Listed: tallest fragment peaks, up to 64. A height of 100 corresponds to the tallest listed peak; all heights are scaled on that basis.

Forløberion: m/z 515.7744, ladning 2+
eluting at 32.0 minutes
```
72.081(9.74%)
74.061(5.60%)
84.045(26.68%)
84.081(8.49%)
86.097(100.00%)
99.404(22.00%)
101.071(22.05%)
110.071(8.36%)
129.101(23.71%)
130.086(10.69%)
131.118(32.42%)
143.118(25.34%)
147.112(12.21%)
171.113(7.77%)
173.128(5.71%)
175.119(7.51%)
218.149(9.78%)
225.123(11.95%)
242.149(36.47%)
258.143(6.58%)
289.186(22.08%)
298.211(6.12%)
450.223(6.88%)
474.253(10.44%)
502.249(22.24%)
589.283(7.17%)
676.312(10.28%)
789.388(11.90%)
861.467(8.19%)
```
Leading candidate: LQLSSPEEK
Confidence: 99%
PTMs: none; Calculated mass: 1029.5342 Da; Precursor error: +0.0 ppm; Explained intensity: 64%; Bonds covered: 5 of 8; Protein: PCI domain-containing protein 2 (pcid2.L, A0A1L8HH07); Protein's organism: Xenopus laevis
Labelled peaks:
86.10: imm. L/I
242.15: b2
84.05: imm. E-H2O
129.10: y1-H2O
502.25: y4
101.07: imm. Q
147.11: y1
225.12: b2-NH3
789.39: y7
130.09: y1-NH3
676.31: y6
84.08: imm. K-NH3
589.28: y5
450.22: y8-H2O 2+
258.14: y2-H2O

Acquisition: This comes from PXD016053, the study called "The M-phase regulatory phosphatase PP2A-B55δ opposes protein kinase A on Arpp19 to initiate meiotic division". The sample was prepared from Xenopus laevis. Proteins trypsin-digested overnight, desalted on ZipTip C18; nanoLC (50 cm PepMap C18, 98 min gradient) on Q Exactive Plus, full scan 70,000 resolution, HCD Top20 data-dependent MS/MS. Digestion protease: trypsin. Data were collected on Q Exactive Plus.